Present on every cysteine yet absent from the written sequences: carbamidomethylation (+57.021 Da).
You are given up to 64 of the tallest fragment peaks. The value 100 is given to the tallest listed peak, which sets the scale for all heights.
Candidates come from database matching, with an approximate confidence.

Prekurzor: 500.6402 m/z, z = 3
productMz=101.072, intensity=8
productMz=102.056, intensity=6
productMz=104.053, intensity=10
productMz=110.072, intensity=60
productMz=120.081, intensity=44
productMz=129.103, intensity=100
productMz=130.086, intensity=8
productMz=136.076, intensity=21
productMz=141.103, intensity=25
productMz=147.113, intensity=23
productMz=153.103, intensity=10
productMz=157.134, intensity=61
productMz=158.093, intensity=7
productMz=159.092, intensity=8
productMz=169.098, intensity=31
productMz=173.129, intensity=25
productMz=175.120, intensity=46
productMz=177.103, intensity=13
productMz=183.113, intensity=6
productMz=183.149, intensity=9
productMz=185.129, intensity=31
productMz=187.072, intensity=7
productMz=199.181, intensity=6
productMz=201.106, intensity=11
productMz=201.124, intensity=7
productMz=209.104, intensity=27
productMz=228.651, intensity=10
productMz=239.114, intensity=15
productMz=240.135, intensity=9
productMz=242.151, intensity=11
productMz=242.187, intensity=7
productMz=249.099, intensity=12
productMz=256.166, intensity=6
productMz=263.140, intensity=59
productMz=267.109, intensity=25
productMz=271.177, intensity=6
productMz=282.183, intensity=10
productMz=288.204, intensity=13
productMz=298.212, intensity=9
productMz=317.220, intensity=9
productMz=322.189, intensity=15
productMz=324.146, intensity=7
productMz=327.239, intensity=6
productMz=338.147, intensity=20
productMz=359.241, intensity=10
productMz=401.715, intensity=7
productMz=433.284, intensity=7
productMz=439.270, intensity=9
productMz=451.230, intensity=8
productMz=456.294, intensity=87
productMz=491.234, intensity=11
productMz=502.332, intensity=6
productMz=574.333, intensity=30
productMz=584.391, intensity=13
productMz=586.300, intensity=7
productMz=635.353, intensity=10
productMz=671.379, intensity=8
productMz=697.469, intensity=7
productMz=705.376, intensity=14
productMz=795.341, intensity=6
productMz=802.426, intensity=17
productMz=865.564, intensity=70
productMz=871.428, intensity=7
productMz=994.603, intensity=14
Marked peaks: 175.12: y1 | 288.20: y2 | 359.24: y3 | 456.29: y4 | 228.65: y4^2 | 584.39: y5 | 697.47: y6 | 865.56: y8 | 433.28: y8^2 | 994.60: y9 | 185.13: b2 | 298.21: b3 | 635.35: b6 | 158.09: y1-NH3 | 271.18: y2-NH3 | 439.27: y4-NH3 | 157.13: a2 | 282.18: int(PAL) | 322.19: int(LAH) | 338.15: int(AHE) | 451.23: int(LAHE) | 102.06: imm. E | 110.07: imm. H
Suggested sequence: ALLAHEPALKPALR
Match confidence: 0.99
Precursor mass error: +0.3 ppm
From protein: Small ribosomal subunit protein uS9m (mrp-9, Q7S7R6)
Observed mass: 1498.899 Da
Order taken from the database: A1-L2, A4-H5, P7-A8

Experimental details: Sample source (organism): Neurospora crassa. Recorded for this sample: strain: FGSC 2489; genotype: wild type; medium: Vogel's salts, pre-grown on 2% sucrose; treatment: D-xylose; dose: 2 mM; time: 2 minute. The protease used was trypsin. Analysis was carried out on Q Exactive.